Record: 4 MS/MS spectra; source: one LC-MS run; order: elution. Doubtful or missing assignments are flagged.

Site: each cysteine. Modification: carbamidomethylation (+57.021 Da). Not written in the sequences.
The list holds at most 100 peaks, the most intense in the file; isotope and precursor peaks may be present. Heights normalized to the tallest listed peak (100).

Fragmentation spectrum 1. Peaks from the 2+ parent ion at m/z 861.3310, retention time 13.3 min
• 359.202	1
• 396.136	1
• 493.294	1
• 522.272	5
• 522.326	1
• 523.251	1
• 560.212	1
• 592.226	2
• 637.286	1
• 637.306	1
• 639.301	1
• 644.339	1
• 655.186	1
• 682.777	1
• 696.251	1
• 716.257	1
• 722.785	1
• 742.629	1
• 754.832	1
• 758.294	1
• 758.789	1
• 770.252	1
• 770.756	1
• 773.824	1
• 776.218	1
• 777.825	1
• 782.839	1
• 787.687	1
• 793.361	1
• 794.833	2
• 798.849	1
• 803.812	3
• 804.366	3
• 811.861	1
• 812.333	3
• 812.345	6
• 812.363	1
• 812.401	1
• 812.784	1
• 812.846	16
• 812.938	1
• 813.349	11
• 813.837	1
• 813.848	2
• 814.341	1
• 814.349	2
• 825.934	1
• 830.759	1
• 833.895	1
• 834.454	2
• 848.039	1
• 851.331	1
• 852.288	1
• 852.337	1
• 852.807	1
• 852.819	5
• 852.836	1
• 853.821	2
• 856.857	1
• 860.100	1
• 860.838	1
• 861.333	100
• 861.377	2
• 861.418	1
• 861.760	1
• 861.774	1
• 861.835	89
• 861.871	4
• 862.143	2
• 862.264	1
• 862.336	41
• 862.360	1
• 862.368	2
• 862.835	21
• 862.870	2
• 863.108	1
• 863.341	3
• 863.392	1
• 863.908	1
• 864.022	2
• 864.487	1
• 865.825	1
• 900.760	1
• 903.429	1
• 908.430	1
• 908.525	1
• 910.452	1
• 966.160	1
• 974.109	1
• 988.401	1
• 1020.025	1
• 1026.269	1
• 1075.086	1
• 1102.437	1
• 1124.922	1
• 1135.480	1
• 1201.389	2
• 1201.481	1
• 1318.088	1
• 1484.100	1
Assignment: DYGHSSS[+79.9663]RDDYPSR
Assignment confidence: 45%
Could also be: DYGHSS[+79.9663]SRDDYPSR 40%
Interpreted peaks (first sequence): y3 at 359.202, y4 at 522.272, b5 at 560.212, y5 at 637.286, b7-H3PO4 at 716.257, y13-H3PO4 2+ at 754.832, y13 2+ at 803.812, p-H3PO4 2+ at 812.345, p-H2O 2+ at 852.337, p-NH3 2+ at 852.819, p-H2O 2+ 13C at 852.836, p 2+ at 861.333, y7 at 908.430, b10-H3PO4 at 1102.437

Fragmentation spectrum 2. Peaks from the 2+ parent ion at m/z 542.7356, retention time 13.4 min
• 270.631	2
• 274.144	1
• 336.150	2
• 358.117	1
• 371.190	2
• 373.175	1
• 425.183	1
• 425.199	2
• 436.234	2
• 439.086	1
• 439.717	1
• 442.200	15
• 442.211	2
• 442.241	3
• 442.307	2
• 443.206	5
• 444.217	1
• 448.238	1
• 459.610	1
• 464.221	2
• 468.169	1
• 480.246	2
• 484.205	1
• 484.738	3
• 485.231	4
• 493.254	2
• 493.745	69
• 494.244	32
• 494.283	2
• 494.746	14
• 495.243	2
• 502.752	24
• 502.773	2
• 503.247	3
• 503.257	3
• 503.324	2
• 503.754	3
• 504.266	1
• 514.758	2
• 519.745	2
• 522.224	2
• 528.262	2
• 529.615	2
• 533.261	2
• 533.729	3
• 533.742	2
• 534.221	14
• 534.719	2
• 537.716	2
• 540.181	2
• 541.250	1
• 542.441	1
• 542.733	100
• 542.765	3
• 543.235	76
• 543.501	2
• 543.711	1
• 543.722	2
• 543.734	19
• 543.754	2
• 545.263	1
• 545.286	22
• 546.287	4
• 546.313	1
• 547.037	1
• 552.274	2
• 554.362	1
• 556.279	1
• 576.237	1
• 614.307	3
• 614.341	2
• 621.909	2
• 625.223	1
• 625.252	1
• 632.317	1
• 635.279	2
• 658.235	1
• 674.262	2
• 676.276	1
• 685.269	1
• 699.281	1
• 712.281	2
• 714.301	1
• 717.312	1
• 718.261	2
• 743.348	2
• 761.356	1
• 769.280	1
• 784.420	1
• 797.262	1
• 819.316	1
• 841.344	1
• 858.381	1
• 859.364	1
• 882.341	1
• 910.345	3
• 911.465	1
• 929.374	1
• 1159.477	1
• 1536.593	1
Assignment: RSES[+79.9663]PCLR
Assignment confidence: 85%
Could also be: RS[+79.9663]ESPCLR 15%
Modifications: phosphorylation on S4 | Monoisotopic mass: 1083.4532 Da | Explained intensity: 68% | From protein: DNA-binding protein SATB2 (SATB2, Q9UPW6)
Interpreted peaks (first sequence): b4-H3PO4 at 442.200, y3 at 448.238, p-H3PO4 2+ at 493.745, p-H3PO4 2+ 13C at 494.244, p-H3PO4 2+ 13C2 at 494.746, p-H3PO4 2+ 13C3 at 495.243, y4-NH3 at 528.262, p-H2O 2+ at 533.729, p-NH3 2+ at 534.221, p-NH3 2+ 13C at 534.719, b4 at 540.181, p 2+ at 542.733, p 2+ 13C at 543.235, y4 at 545.286, y4 13C at 546.287, y5-H3PO4 at 614.307, b6-H3PO4 at 699.281, y5 at 712.281, y6-H3PO4 at 743.348, b6 at 797.262, b7 at 910.345

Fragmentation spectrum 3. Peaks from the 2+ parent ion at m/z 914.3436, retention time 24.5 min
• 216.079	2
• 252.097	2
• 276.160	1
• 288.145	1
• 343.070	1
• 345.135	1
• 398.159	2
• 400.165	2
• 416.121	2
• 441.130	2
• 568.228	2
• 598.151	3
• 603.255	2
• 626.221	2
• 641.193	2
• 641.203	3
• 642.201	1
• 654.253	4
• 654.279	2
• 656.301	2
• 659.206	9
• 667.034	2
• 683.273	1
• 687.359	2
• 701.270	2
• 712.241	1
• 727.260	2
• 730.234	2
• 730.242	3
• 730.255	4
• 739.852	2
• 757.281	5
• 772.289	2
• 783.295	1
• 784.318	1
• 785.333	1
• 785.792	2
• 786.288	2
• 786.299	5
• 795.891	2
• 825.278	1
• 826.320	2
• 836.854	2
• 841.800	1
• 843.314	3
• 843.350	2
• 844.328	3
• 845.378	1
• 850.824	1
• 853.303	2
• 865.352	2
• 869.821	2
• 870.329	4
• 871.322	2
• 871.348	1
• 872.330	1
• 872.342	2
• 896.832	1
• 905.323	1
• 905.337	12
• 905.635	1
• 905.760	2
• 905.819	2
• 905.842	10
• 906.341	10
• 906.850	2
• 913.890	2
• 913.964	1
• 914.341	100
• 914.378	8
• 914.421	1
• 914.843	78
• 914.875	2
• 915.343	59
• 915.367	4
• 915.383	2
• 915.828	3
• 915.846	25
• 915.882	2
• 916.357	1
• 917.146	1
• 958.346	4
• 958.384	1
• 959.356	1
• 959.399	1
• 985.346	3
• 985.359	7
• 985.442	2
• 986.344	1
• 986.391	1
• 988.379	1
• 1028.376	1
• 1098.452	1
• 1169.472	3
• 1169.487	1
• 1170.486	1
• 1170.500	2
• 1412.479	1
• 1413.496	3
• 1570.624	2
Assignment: AGEGTY[+79.9663]ALDSESCMEK
Assignment confidence: 99%
Modifications: phosphorylation on Y6 | Monoisotopic mass: 1826.6740 Da | Explained intensity: 64% | From protein: Pescadillo homolog (PES1, O00541)
Interpreted peaks: y2 at 276.160, TY[+79.9663]A internal at 416.121, b6-H2O at 641.193, b6-H2O 13C at 642.201, y5 at 654.253, b6 at 659.206, b7-H2O at 712.241, b7 at 730.242, y12 2+ at 757.281, y6 at 783.295, y13 2+ at 785.792, y13 2+ 13C at 786.288, y14-NH3 2+ at 841.800, b8 at 843.314, y7-NH3 at 853.303, p-H3PO4 2+ at 865.352, y15-H2O 2+ at 869.821, y7 at 870.329, p-H2O 2+ at 905.337, p-NH3 2+ at 905.819, p 2+ at 914.341, p 2+ 13C at 914.843, p 2+ 13C2 at 915.343, b9 at 958.346, b9 13C at 959.356, y8 at 985.359, y9 at 1098.452, y10 at 1169.487, y10 13C at 1170.486

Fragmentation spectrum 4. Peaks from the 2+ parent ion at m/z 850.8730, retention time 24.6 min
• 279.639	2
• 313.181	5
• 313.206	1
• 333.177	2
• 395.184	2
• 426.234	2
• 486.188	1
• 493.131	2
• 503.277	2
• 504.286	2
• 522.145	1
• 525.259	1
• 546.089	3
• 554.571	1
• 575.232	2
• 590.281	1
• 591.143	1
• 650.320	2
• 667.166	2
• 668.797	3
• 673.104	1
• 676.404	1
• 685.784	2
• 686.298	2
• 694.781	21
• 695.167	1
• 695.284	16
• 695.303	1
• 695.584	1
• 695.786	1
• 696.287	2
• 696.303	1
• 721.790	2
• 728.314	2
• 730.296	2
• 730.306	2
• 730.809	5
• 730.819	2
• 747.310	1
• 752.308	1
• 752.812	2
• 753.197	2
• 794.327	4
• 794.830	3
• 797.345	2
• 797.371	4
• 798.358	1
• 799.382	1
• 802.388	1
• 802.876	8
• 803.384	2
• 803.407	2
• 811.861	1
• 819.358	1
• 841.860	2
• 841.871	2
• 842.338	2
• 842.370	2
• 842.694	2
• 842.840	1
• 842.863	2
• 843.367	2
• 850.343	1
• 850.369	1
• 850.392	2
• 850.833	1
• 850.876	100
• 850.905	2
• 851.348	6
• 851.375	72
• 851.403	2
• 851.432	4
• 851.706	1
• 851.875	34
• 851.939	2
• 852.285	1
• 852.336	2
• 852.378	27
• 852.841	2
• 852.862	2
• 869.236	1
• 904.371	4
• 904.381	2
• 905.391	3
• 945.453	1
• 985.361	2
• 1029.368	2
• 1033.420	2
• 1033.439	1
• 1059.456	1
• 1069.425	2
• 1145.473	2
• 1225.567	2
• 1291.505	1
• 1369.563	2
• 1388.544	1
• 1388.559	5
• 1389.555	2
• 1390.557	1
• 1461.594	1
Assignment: LGAAPEEESAY[+79.9663]VAGEK
Assignment confidence: 90%
Could also be: LGAAPEEES[+79.9663]AYVAGEK 10%
Modifications: phosphorylation on Y11 | Monoisotopic mass: 1699.7342 Da | Explained intensity: 56% | From protein: NSFL1 cofactor p47 (NSFL1C, Q9UNZ2)
Interpreted peaks (first sequence): b4 at 313.181, y3 at 333.177, y5 at 503.277, b7-H2O at 650.320, y12-H2O 2+ at 685.784, y12 2+ at 694.781, y12 2+ 13C at 695.284, y12 2+ 13C2 at 695.786, y13-NH3 2+ at 721.790, y6-H2O at 728.314, y13 2+ at 730.306, y15 2+ at 794.327, y15 2+ 13C at 794.830, b8 at 797.371, p-H2O 2+ at 841.871, p-H2O 2+ 13C at 842.370, p 2+ at 850.876, p 2+ 13C at 851.375, y8 at 904.381, y9 at 1033.420, y11 at 1291.505, y12 at 1388.559, y12 13C at 1389.555, y12 13C2 at 1390.557

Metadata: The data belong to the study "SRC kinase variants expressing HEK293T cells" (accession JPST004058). The specimen is from Homo sapiens. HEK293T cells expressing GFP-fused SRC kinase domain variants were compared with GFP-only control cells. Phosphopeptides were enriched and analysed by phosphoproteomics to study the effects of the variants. Experimental condition: strain: HEK293T; material: cell lysate; extract: TiO2 phosphopeptide enrichment. Peptides were generated by digestion with trypsin.